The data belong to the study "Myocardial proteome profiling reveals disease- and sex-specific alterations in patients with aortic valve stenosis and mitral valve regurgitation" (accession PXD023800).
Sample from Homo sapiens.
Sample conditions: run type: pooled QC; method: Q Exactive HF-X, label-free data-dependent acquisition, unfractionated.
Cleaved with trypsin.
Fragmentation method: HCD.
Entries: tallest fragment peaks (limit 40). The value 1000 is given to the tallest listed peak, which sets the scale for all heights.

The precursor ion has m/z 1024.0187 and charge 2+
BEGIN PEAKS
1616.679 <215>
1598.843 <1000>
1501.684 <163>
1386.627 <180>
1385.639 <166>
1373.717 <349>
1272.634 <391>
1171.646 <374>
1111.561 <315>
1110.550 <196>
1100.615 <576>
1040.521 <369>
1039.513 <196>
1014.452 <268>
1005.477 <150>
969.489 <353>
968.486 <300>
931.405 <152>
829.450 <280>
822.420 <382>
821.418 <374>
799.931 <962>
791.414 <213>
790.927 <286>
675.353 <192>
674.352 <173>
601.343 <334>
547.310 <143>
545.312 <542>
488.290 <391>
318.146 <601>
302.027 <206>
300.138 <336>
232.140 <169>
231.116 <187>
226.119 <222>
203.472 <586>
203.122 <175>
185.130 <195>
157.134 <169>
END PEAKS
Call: MVSMPQTTAGTILDGVNVGR, 0.90
Molecular formula: C85H147N25O29S2
Monoisotopic mass: 2046.0238 Da
Error: -0.5 ppm
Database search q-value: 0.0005
Source protein: Supervillin (SVIL, O95425)
Residues: 1715-1734
Organism: Homo sapiens
Neutral mass: 2046.023 Da
Peak assignments: y16+ at 1598.843; y16++ at 799.931; b3+ at 318.146; y11+ at 1100.615; y12+ at 1171.646; y14+ at 1373.717; b3-H2O+ at 300.138; y6+ at 601.343; y16-H2O++ at 790.927; y8+ at 829.450; int PQ at 226.119; y16-NH3++ at 791.414; b2+ at 231.116; a2+ at 203.122; y2+ at 232.140
Probably mixed in: LATGSDDNC[Carbamidomethyl]AAFFEGPPFK (2+), giving b2+ at 185.130; y4+ at 488.290; y5+ at 545.312; y6+ at 674.352; y7+ at 821.418; y8+ at 968.486